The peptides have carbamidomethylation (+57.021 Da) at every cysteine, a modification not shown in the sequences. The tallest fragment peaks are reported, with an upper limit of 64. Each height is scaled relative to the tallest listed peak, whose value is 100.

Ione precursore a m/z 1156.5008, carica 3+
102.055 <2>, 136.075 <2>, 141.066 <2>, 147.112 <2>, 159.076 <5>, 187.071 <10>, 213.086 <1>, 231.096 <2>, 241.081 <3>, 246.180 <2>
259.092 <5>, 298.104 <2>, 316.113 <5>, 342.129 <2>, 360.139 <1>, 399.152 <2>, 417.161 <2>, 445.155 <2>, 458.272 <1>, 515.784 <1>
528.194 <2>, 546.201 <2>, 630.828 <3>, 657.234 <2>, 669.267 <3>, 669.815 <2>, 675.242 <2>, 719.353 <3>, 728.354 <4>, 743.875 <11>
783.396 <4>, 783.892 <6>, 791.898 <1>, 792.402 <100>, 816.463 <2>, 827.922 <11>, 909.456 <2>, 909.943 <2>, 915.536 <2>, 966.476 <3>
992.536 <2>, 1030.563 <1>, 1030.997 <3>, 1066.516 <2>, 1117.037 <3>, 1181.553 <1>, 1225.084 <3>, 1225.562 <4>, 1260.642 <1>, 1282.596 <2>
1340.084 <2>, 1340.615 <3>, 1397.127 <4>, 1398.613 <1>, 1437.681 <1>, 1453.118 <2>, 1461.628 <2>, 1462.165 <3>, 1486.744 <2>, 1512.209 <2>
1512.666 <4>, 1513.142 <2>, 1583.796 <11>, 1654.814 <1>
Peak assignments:
imm(E)	102.055
imm(Y)	136.075
y1	147.112
a2	159.076
b2	187.071
int. ET-H2O	213.086
int. ET	231.096
int. EE-H2O	241.081
y2	246.180
int. EE	259.092
b3-H2O	298.104
b3	316.113
int. EET-H2O	342.129
int. EET	360.139
a4	417.161
b4	445.155
y8²⁺	458.272
y9²⁺	515.784
b5-H2O	528.194
b5	546.201
y11²⁺	630.828
b6-H2O	657.234
int. PPETED	669.267
b6	675.242
y13²⁺	743.875
y14-H2O²⁺	783.396
y14-NH3²⁺	783.892
y14²⁺	792.402
y7	816.463
y15²⁺	827.922
y16²⁺	909.456
y8	915.536
y17²⁺	966.476
y9	1030.563
y18²⁺	1030.997
y19²⁺	1066.516
y20²⁺	1117.037
y21²⁺	1181.553
y22²⁺	1225.084
y11	1260.642
y23²⁺	1282.596
y24²⁺	1340.084
y25²⁺	1397.127
y26-NH3²⁺	1453.118
y26²⁺	1461.628
y13	1486.744
y14	1583.796
y15	1654.814
Best match: GEEETENN[Deamidated]DSETAENYAPPETEDVSNRNVVK (confidence 75%) or GEEETEN[Deamidated]NDSETAENYAPPETEDVSNRNVVK (confidence 20%)
Protein: Sperm acrosome membrane-associated protein 1 (SPACA1, Q9HBV2)
Residues: 47-77
Protein's organism: Homo sapiens

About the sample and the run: Sample: Homo sapiens. Sample details: material: ejaculated spermatozoa. Ion dissociation was performed by HCD.